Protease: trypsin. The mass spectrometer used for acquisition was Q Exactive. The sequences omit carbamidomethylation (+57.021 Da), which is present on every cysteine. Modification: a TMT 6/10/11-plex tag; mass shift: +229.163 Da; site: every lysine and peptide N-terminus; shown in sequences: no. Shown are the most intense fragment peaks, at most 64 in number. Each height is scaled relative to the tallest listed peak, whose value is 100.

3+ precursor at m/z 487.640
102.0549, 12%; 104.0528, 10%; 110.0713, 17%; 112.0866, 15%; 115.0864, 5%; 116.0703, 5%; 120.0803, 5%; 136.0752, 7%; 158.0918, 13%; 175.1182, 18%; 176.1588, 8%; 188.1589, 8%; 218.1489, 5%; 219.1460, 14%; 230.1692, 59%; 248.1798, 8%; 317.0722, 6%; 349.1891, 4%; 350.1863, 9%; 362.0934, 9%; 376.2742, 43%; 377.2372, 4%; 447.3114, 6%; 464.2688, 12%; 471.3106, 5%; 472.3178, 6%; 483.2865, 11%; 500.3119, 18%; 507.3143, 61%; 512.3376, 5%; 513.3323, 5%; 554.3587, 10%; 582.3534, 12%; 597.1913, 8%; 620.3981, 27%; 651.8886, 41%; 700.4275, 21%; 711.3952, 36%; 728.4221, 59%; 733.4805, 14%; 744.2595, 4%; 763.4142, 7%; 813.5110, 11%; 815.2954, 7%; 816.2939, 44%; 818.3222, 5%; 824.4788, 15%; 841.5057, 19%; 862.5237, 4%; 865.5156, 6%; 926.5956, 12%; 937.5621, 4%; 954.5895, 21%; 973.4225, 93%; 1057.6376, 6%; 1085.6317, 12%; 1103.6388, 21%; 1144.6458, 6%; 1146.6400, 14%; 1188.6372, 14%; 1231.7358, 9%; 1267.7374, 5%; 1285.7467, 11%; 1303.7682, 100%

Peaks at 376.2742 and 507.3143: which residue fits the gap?
Difference 131.0401, in line with methionine (M) (residue mass 131.0405).

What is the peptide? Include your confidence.
- NRVEIIMK | near certain

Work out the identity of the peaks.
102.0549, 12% imm. E; 104.0528, 10% imm. M; 110.0713, 17% ?; 112.0866, 15% imm. R-NH3; 115.0864, 5% ?; 116.0703, 5% ?; 120.0803, 5% ?; 136.0752, 7% ?; 158.0918, 13% ?; 175.1182, 18% ?; 176.1588, 8% ?; 188.1589, 8% ?; 218.1489, 5% ?; 219.1460, 14% ?; 230.1692, 59% intact tag; 248.1798, 8% ?; 317.0722, 6% ?; 349.1891, 4% ?; 350.1863, 9% ?; 362.0934, 9% ?; 376.2742, 43% y1; 377.2372, 4% ?; 447.3114, 6% ?; 464.2688, 12% ?; 471.3106, 5% ?; 472.3178, 6% a2; 483.2865, 11% b2-NH3; 500.3119, 18% b2; 507.3143, 61% y2; 512.3376, 5% ?; 513.3323, 5% ?; 554.3587, 10% ?; 582.3534, 12% b3-NH3; 597.1913, 8% ?; 620.3981, 27% y3; 651.8886, 41% ?; 700.4275, 21% a4; 711.3952, 36% b4-NH3; 728.4221, 59% b4; 733.4805, 14% y4; 744.2595, 4% ?; 763.4142, 7% ?; 813.5110, 11% a5; 815.2954, 7% ?; 816.2939, 44% ?; 818.3222, 5% ?; 824.4788, 15% b5-NH3; 841.5057, 19% b5; 862.5237, 4% y5; 865.5156, 6% ?; 926.5956, 12% a6; 937.5621, 4% b6-NH3; 954.5895, 21% b6; 973.4225, 93% ?; 1057.6376, 6% a7; 1085.6317, 12% b7; 1103.6388, 21% ?; 1144.6458, 6% ?; 1146.6400, 14% ?; 1188.6372, 14% ?; 1231.7358, 9% ?; 1267.7374, 5% ?; 1285.7467, 11% ?; 1303.7682, 100% ?

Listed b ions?
b2, b4, b5, b6 and b7.

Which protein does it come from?
EF-hand domain-containing protein (NEMVEDRAFT_v1g131227, A7STK5), residues 112 to 119.